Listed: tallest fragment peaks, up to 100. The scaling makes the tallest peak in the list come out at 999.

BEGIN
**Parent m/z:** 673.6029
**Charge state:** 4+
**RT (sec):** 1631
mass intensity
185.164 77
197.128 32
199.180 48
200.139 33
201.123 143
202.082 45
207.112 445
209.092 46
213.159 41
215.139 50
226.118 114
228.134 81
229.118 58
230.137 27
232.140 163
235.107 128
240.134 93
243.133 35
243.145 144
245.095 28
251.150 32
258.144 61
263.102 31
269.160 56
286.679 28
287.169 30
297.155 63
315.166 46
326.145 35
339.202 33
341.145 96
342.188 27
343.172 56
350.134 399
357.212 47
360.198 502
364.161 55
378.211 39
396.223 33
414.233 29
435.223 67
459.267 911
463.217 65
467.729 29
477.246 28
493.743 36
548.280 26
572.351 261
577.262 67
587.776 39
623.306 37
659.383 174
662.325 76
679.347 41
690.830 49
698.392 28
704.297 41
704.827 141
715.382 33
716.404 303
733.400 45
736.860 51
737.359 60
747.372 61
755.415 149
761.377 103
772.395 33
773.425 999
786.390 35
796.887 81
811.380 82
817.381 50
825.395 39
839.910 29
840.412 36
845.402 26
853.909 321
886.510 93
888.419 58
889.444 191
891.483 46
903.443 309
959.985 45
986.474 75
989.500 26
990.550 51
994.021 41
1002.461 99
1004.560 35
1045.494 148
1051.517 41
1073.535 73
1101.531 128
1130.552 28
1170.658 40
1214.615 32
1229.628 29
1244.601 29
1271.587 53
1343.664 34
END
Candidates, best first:
#1 SFDINKPGADPEHLAGGVIGGSLVQGR: secure
Mods: none | Calculated monoisotopic mass: 2690.3776 Da | Mass error: +1.8 ppm | Matched intensity: 76% | Bonds covered: 20 of 26 | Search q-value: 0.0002 | From protein: Translation initiation factor 2 subunit gamma (eif2g, O26361) | Residues: 215-241 | Neutral mass: 2690.382 Da
Annotation: {"773.43": "y8+", "459.27": "y4+", "360.20": "y3+", "207.11": "a2+", "350.13": "b3+", "853.91": "b17++", "903.44": "b18++", "716.40": "y7+", "572.35": "y5+", "659.38": "y6+", "232.14": "y2+", "755.42": "y8-H2O+", "1045.49": "b10+", "243.15": "NK internal", "201.12": "SL internal", "704.83": "b13++", "235.11": "b2+", "226.12": "PGA internal", "341.15": "PGAD internal", "886.51": "y9+", "240.13": "GSL-H2O internal", "228.13": "IN internal", "796.89": "b15++", "185.16": "VI-CO internal", "577.26": "b5+", "435.22": "a4+", "463.22": "b4+", "258.14": "GSL internal", "229.12": "DI internal", "343.17": "y3-NH3+", "364.16": "PEH internal", "1271.59": "b12+", "357.21": "GSLV internal", "315.17": "IGGS internal", "959.99": "b19++", "202.08": "GGS internal", "213.16": "VI internal", "994.02": "y21++", "1051.52": "b22-H2O++", "1170.66": "y13+", "825.40": "b16++", "378.21": "y8-H2O++", "200.14": "IN-CO internal", "251.15": "HL internal", "263.10": "FD internal", "286.68": "y5++", "698.39": "y7-H2O+", "477.25": "PEHL internal", "230.14": "y4++", "342.19": "y3-H2O+", "845.40": "b17-NH3++", "548.28": "PEHLA internal"}

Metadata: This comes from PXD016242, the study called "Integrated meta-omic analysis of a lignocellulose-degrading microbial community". Conditions of this sample: organism: SEM1b microbial consortium (Ruminiclostridium thermocellum, Coprothermobacter proteolyticus, Methanothermobacter thermautotrophicus and others); material: cells from culture; medium: spruce cellulose medium; time: 18 h. Proteolytic enzyme: trypsin. Spectra were recorded on Q Exactive using HCD fragmentation.